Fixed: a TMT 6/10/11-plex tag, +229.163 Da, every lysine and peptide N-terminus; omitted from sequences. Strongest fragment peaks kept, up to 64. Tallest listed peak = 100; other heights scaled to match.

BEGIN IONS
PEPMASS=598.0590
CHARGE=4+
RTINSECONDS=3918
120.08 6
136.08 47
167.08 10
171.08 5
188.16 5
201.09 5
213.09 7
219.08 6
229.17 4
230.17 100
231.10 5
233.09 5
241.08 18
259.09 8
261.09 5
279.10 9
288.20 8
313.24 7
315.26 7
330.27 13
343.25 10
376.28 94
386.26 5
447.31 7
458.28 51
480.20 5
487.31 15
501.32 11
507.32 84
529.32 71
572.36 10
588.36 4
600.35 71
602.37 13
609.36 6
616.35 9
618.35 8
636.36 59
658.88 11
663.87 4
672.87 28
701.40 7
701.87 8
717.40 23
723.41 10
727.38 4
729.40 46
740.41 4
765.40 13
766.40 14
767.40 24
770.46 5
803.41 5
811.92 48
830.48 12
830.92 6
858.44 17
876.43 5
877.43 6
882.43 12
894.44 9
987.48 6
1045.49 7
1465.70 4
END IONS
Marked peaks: 230.17 [whole tag], 376.28 [y1], 507.32 [y2], 600.35 [b4], 529.32 [b3], 636.36 [y3], 458.28 [b2], 811.92 [b10++], 136.08 [immonium Y], 729.40 [b5], 672.87 [b8++], 767.40 [y4], 241.08 [int. EE-H2O], 858.44 [b6], 487.31 [int. EK], 766.40 [y8++], 765.40 [int. EKYD], 882.43 [y5], 501.32 [a3], 343.25 [b1], 572.36 [a4], 616.35 [int. EEK], 279.10 [int. YD], 618.35 [y3-H2O], 701.87 [y7++], 259.09 [int. EE], 701.40 [a5], 1045.49 [y6], 315.26 [a1], 830.92 [y9++], 877.43 [b11++], 987.48 [b7], 261.09 [int. ME], 233.09 [int. ME-CO], 231.10 [int. EE-CO], 201.09 [int. AE], 663.87 [b8-H2O++]
Hits:
  IDAAEEEKYDMEMK, probability 0.99
Modifications: only the fixed ones
Elemental formula: C95[13C]12H172N19[15N]3O34S2
Monoisotopic mass: 2388.2161 Da
Precursor error: -3.9 ppm
Bonds covered: 13 of 13
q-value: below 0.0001
Observed mass: 2388.207 Da

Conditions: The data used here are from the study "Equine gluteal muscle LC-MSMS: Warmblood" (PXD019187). The sample originates from Equus caballus. Sample details: strain: Warmblood; material: gluteus medius muscle; mixed groups: myofibrillar myopathy and control horses in one TMT10 set; extract: RIPA buffer protein extract, tryptic peptides. Proteins were subjected to digestion with trypsin. What were the spectra measured on? Q Exactive HF.